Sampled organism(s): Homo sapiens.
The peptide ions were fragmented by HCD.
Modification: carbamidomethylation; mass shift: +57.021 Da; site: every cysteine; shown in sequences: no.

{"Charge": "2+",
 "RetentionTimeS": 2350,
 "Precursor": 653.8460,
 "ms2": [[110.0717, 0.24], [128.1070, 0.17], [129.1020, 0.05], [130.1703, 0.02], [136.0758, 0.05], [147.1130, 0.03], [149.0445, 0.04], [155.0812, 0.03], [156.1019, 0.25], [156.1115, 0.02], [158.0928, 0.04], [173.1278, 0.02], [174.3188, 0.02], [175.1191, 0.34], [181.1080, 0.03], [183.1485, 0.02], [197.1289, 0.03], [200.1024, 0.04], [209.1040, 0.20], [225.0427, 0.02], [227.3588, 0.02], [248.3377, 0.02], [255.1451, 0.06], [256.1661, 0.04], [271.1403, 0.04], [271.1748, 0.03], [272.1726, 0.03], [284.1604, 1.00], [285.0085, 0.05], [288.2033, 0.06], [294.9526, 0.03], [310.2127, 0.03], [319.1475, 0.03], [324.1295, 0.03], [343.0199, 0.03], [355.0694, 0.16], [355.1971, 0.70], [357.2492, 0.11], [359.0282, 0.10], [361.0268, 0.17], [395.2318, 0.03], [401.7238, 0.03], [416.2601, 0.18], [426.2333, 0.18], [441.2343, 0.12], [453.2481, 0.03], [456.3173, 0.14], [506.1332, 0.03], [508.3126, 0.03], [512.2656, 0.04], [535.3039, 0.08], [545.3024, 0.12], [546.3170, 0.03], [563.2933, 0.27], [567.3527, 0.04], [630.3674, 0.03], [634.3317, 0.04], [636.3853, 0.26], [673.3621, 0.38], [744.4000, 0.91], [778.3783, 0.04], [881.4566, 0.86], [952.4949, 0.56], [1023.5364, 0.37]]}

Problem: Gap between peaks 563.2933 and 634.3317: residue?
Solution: Taking the difference yields 71.0384, in agreement with alanine (A), residue mass 71.0371.

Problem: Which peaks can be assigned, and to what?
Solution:
m/z 175.1191: y1+
m/z 288.2033: y2+
m/z 416.2601: y3+
m/z 545.3024: y4+
m/z 673.3621: y5+
m/z 744.4000: y6+
m/z 881.4566: y7+
m/z 441.2343: y7++
m/z 952.4949: y8+
m/z 1023.5364: y9+
m/z 512.2656: y9++
m/z 156.1019: b1+
m/z 284.1604: b2+
m/z 355.1971: b3+
m/z 426.2333: b4+
m/z 563.2933: b5+
m/z 634.3317: b6+
m/z 158.0928: y1-NH3+
m/z 271.1748: y2-NH3+
m/z 128.1070: a1+
m/z 256.1661: a2+
m/z 181.1080: int(AH-CO)
m/z 200.1024: int(QA)
m/z 209.1040: int(AH)
m/z 271.1403: int(QAA)
m/z 110.0717: Imm-H

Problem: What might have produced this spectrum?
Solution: (ac)-LQAAHAQEQIR - 0.99

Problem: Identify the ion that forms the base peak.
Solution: Ion b2+ is the peak at m/z 284.1604: the first 2 residues (LQ), charge 1+.

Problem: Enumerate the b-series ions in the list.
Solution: b1, b2, b3, b4, b5 and b6.